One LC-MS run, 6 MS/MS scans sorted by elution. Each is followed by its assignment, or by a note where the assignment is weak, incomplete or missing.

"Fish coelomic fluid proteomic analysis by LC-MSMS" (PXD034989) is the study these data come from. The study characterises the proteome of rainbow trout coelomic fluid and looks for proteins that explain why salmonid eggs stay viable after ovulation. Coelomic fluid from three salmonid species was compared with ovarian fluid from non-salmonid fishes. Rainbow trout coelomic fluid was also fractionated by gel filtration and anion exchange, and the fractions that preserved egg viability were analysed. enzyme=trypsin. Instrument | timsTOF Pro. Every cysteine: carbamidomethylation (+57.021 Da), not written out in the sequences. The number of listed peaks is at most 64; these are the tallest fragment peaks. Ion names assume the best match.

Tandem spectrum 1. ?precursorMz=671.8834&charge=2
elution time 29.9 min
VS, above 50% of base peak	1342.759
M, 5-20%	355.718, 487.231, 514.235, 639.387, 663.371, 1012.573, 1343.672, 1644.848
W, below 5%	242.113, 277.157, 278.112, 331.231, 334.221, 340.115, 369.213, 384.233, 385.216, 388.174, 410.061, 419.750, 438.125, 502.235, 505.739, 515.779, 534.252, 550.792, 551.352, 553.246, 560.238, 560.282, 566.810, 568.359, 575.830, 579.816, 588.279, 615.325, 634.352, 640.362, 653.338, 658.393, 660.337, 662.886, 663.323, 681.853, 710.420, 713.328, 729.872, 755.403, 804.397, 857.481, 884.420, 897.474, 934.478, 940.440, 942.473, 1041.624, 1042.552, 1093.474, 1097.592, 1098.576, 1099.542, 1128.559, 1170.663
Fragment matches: 355.72 (b7++), 419.75 (b8++), 568.36 (b5), 639.39 (b6), 662.89 (parent-H2O++), 663.37 (parent-NH3++), 710.42 (b7), 1097.59 (b11), 1098.58 (y11-NH3), 1342.76 (parent)
Candidate sequences:
1. RAVLQAAQMAGVK: 90%

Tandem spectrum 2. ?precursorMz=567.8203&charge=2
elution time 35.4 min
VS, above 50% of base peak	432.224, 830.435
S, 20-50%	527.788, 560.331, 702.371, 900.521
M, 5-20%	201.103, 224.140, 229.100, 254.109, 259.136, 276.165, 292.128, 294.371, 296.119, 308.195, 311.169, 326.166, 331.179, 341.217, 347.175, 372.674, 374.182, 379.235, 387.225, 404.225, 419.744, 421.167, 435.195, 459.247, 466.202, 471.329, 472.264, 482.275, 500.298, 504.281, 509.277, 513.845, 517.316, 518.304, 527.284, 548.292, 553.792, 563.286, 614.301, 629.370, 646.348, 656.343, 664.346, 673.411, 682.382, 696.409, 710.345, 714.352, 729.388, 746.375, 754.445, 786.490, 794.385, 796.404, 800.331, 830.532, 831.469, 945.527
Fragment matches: 341.22 (int. NLL), 432.22 (y4), 504.28 (int. YNLL), 560.33 (y5), 673.41 (y6), 786.49 (y7), 900.52 (y8)
Candidate sequences:
1. AYNLLKPMGK: 99%

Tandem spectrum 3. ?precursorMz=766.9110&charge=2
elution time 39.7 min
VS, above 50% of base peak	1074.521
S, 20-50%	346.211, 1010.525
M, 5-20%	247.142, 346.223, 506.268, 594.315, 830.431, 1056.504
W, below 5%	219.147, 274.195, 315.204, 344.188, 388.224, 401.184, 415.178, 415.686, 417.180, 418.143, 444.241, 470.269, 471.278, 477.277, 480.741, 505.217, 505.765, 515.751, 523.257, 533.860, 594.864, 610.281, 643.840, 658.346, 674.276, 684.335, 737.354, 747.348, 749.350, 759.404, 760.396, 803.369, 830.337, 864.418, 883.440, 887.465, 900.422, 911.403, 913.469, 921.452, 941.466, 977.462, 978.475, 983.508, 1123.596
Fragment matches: 219.15 (a2), 247.14 (b2), 346.21 (b3), 417.18 (int. PM(ox)AT), 470.27 (y4), 594.32 (y11++), 643.84 (y12++), 658.35 (y6), 759.40 (y7), 830.43 (y8), 913.47 (y9-CH4SO), 977.46 (y9), 1010.53 (y10-CH4SO), 1056.50 (y10-H2O), 1074.52 (y10)
Candidate sequences:
1. VFVIPM(ox)ATSTSHVK: 99%

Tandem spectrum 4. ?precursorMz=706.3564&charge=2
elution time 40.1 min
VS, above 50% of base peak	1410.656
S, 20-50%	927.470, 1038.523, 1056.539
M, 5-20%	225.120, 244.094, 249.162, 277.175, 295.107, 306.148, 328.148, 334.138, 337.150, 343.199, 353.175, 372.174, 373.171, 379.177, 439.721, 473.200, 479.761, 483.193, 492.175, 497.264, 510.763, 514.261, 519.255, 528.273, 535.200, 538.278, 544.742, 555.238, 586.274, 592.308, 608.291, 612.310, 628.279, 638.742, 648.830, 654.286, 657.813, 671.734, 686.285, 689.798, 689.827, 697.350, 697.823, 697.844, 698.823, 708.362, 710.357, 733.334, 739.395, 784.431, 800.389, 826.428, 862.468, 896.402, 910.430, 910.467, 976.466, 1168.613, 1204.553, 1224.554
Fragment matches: 244.09 (b2), 519.26 (y9-H2O++), 528.27 (y9++), 586.27 (b5), 648.83 (y11++), 697.35 (parent-H2O++), 697.84 (parent-NH3++), 739.40 (y6), 826.43 (y7), 910.47 (y8-NH3), 927.47 (y8), 1038.52 (y9-NH3), 1168.61 (y10)
Candidate sequences:
1. DQLQTSYNTLTK: 55%
2. DQLQTSYNTITK: 15%
3. DQIQTSYNTLTK: 15%

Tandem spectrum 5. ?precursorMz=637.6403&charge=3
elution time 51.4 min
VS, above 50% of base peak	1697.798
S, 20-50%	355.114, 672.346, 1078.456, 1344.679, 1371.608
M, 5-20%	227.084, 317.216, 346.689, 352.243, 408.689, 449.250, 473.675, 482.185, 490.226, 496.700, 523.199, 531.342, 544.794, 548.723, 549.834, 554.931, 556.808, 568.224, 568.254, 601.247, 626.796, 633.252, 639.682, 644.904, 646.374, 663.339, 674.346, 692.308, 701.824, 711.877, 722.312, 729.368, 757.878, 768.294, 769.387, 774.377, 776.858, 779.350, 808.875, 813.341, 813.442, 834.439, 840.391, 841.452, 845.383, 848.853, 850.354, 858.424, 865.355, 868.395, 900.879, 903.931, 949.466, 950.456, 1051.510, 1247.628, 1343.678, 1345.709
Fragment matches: 317.22 (y3), 531.34 (y5), 568.22 (b5), 646.37 (y6), 663.34 (y13-H2O++), 672.35 (y13++), 769.39 (y15++), 834.44 (y8), 840.39 (y16-H2O++), 949.47 (y9), 1343.68 (y13), 1697.80 (y16)
Candidate sequences:
1. NVCGHPPVTDGMDTLGLK: 90%

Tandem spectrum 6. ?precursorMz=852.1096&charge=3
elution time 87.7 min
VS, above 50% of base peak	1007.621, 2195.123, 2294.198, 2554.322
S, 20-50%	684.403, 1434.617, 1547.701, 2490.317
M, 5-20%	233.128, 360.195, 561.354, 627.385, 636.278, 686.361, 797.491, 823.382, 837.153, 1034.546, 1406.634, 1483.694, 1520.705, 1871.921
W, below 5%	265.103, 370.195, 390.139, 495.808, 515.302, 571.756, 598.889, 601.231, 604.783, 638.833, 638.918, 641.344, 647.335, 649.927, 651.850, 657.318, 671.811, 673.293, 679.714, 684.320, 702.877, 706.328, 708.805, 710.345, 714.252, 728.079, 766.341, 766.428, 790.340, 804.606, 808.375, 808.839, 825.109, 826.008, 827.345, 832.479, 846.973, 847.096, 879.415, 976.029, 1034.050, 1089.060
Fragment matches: 233.13 (a2), 360.20 (b3), 495.81 (y9-NH3++), 571.76 (b10++), 627.39 (y5), 636.28 (b11++), 673.29 (b6-H2O), 684.40 (y6), 708.81 (b12-H2O++), 766.43 (y13-H2O++), 797.49 (y7), 879.42 (b15++), 976.03 (y17++), 1007.62 (y9), 1089.06 (y19-H2O++), 1434.62 (b12), 1483.69 (b13-CH4SO), 1547.70 (b13), 2195.12 (y19), 2294.20 (y20), 2554.32 (parent)
Candidate sequences:
1. M(ox)IVEDSSLNHEYLPILGLPELR: 90%